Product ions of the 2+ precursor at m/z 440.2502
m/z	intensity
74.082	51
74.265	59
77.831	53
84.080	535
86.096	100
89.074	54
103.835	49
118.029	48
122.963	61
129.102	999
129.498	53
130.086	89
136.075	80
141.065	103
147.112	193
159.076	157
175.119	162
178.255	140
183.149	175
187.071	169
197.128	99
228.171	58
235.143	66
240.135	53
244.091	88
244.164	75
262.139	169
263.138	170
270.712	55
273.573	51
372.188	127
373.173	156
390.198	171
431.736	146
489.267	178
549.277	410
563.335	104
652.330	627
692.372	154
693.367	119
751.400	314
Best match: KVYVQDK (almost certain, 99%)
Mods: none
Share of listed intensity explained: 57%
Bonds covered: 6 of 6
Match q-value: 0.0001
Observed mass: 878.486 Da
Residues the ladder does not order: none
Ion assignments:
mz,ion
84.080,imm. K-NH3
129.102,y1-H2O
130.086,y1-NH3
136.075,imm. Y
147.112,y1
228.171,b2
262.139,y2
372.188,y3-H2O
373.173,y3-NH3
390.198,y3
431.736,precursor-NH3 2+
489.267,y4
652.330,y5
751.400,y6

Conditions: Experimental condition: organism: Saccharomyces cerevisiae. Proteolysis was carried out with trypsin. The spectra were recorded with HCD fragmentation.